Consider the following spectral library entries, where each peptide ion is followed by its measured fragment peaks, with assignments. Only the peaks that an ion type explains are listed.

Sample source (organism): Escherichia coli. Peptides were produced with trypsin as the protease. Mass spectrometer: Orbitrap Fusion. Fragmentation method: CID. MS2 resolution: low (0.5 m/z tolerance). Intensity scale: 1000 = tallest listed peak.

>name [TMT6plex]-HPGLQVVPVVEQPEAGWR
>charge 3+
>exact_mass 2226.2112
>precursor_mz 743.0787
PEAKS
  367.15   77 b1
  381.81   303 b5++
  431.47   787 b6++
  481.23   559 b7++
  578.71   99 b9++
  628.53   129 b10++
  634.62   1000 y11++
  693.37   133 b11++
  715.34   344 y6
  716.33   199 y6 isotope
  756.96   256 b12++
  843.31   80 y7
  861.43   57 b6
  960.49   504 b7
  961.47   322 b7 isotope
  972.37   96 y8
  973.42   72 y8 isotope
  1027.52   103 b17++
  1071.56   68 y9
  1267.48   627 y11
Est. probability: 0.99

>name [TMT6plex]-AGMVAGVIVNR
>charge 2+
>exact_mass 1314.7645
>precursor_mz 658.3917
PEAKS
  272.11   94 y2-NH3
  301.21   158 b1
  358.25   205 b2
  371.12   78 y3-NH3
  461.28   178 a3
  489.34   434 b3
  501.29   125 y4
  560.23   312 a4
  588.29   660 b4
  631.37   102 a5
  649.61   1000 p-H2O++
  716.35   465 b6
  717.43   96 b6 isotope
  728.44   504 y7
  729.46   109 y7 isotope
  787.45   171 a7
  815.45   829 b7
  827.49   482 y8
  828.48   108 y8 isotope
  928.58   683 b8
  958.53   184 y9
  959.49   79 y9 isotope
  1015.54   720 y10
  1016.43   113 y10 isotope
  1027.61   353 b9
  1141.59   399 b10
Est. probability: 0.99

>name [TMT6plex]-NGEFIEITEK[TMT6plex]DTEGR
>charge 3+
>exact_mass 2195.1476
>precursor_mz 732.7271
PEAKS
  232.14   96 y2
  462.09   223 y4
  467.99   104 y6++
  530.27   89 b3
  531.27   35 b3 isotope
  582.93   37 y8++
  639.35   154 y9++
  677.30   81 b4
  678.25   35 b4 isotope
  790.47   80 b5
  791.43   42 b5 isotope
  810.44   57 b10++
  833.83   33 y12++
  868.34   1000 b11++
  919.38   204 b6
  920.44   104 b6 isotope
  927.35   119 y14++
  934.48   21 y6
  983.49   735 b13++
  1011.30   332 b14++
  1032.52   28 b7
  1164.56   36 y8
  1165.57   24 y8 isotope
Est. probability: 0.99

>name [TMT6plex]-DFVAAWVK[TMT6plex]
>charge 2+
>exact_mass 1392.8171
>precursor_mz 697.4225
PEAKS
  345.16   327 b1
  376.24   749 y1
  464.10   206 a2
  475.31   352 y2
  492.20   311 b2
  591.33   594 b3
  661.37   471 y3
  662.27   652 b4
  688.43   1000 p-H2O++
  732.36   540 y4
  733.32   755 b5
  803.43   766 y5
  902.42   452 y6
  919.45   440 b6
  1018.53   361 b7
  1049.50   441 y7
Est. probability: 0.99